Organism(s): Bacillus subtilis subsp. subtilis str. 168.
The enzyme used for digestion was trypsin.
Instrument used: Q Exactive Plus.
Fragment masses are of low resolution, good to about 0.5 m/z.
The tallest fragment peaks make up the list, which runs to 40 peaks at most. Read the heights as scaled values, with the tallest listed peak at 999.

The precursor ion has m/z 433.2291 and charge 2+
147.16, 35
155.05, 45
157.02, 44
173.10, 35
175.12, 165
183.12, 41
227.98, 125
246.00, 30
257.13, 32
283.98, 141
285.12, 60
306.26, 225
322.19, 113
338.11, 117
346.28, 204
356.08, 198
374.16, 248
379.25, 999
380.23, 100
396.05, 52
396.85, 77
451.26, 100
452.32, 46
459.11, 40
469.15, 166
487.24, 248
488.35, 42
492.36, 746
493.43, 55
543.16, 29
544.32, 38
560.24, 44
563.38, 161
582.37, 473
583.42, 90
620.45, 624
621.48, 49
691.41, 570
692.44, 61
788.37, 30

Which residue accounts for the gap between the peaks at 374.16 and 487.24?
The difference is 113.08, which corresponds to leucine or isoleucine (L/I), residue mass 113.08.

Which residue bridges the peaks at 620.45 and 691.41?
The distance between the peaks is 70.96, which fits the residue mass of alanine (A), 71.04.

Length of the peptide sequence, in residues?
9 residues long.

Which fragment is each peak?
322.19 y2 +FR; 379.25 y3 +G; 492.36 y4 +L; 563.38 y5 +A; 620.45 y6 +G; 691.41 y7 +A; 246.00 b3 +SSA; 374.16 b5 +GA; 487.24 b6 +L; 544.32 b7 +G; 157.02 b2-H2O; 147.16 a2; 175.12 b2 or y1; 346.28 y7++ or a5; 380.23 y3 isotope; 488.35 b6 isotope; 493.43 y4 isotope; 621.48 y6 isotope; 692.44 y7 isotope

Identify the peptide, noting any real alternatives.
1. SSAGALGFR (0.99)

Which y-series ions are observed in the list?
y2, y3, y4, y5, y6 and y7.

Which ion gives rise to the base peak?
The peak at m/z 379.25 is y3: the last 3 residues (GFR), charge 1+.

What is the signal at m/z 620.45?
That's y6 at m/z 620.45, in other words the last 6 residues (GALGFR), charge 1+.